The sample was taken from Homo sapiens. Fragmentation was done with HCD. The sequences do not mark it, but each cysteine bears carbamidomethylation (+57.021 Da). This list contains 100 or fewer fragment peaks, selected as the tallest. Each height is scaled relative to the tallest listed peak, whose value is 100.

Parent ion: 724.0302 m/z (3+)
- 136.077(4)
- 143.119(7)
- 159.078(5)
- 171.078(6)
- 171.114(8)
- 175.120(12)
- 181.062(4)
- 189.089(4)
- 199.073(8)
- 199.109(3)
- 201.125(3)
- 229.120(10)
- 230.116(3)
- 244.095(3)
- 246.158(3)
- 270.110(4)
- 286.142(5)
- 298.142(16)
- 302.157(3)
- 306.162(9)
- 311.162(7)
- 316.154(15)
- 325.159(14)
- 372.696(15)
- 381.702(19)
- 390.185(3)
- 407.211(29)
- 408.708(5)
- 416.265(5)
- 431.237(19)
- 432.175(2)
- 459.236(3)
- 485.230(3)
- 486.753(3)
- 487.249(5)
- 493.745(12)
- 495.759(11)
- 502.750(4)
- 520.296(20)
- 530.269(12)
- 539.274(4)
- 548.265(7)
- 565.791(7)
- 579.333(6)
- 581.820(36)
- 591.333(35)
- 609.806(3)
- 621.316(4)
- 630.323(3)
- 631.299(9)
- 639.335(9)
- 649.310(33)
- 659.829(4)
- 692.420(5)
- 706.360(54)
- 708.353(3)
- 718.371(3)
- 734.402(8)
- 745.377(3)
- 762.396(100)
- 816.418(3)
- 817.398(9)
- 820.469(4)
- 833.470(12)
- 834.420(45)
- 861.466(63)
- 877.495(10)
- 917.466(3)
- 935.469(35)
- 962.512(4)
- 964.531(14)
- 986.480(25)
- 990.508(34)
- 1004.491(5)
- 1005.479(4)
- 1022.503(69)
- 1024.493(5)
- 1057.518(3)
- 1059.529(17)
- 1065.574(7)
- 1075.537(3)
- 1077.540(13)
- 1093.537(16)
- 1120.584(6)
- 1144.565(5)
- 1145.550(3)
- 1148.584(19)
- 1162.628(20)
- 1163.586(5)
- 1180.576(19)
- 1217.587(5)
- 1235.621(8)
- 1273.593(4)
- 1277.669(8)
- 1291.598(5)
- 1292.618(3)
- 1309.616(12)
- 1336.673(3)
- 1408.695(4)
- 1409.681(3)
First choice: RYNNTLVESASTQDALTMR, 0.99
Chemical formula: C89H148N28O33S
Precursor error: +9.4 ppm
Bond coverage: 15 of 18
Source protein: Tumor necrosis factor receptor superfamily member 19 (TNFRSF19, Q9NS68)
Location: 377-395
Neutral mass: 2169.069 Da
Assignments: 136.077 is Imm-Y, 159.078 is internal-SA, 171.078 is internal-ST-H2O, 175.120 is y1, 189.089 is internal-ST, 201.125 is internal-VE-CO, 229.120 is internal-VE, 230.116 is internal-TQ, 244.095 is internal-QD, 306.162 is y2, 316.154 is b5-H2O++, 325.159 is b5++, 372.696 is b6-H2O++, 381.702 is b6++, 390.185 is y3-NH3, 407.211 is y3, 408.708 is y7-H2O++, 431.237 is b7++, 432.175 is internal-STQD, 459.236 is y8-H2O++, 486.753 is b8-H2O++, 487.249 is b8-NH3++, 495.759 is b8++, 502.750 is y9-H2O++, 520.296 is y4, 530.269 is b9-H2O++, 539.274 is b9++, 548.265 is b4, 565.791 is b10-H2O++, 591.333 is y5, 621.316 is a5, 631.299 is b5-H2O, 649.310 is b5, 659.829 is b12-H2O++, 706.360 is y6, 734.402 is a6, 762.396 is b6, 816.418 is y7-H2O, 817.398 is y7-NH3, 833.470 is a7, 834.420 is y7, 861.466 is b7, 917.466 is y8-H2O, 935.469 is y8, 962.512 is a8, 990.508 is b8, 1004.491 is y9-H2O, 1005.479 is y9-NH3, 1022.503 is y9, 1059.529 is b9-H2O, 1075.537 is y10-H2O, 1077.540 is b9, 1093.537 is y10, 1120.584 is a10, 1148.584 is b10, 1180.576 is y11, 1235.621 is b11, 1291.598 is y12-H2O, 1309.616 is y12, 1408.695 is y13